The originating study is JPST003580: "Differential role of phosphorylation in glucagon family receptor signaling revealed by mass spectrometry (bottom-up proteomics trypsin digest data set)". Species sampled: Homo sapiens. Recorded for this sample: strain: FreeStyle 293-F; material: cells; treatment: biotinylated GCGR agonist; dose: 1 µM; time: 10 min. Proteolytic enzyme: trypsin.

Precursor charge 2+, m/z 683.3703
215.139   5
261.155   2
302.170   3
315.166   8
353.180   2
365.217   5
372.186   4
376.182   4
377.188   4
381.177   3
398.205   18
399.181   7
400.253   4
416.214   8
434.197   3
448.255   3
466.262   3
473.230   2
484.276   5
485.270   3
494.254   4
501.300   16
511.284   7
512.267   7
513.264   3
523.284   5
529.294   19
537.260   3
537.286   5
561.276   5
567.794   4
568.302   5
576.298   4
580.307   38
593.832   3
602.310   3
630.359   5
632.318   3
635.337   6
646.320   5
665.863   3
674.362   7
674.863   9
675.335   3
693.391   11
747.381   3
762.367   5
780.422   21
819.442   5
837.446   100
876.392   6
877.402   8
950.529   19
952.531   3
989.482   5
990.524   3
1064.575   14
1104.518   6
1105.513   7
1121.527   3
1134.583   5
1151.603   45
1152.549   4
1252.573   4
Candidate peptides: unknown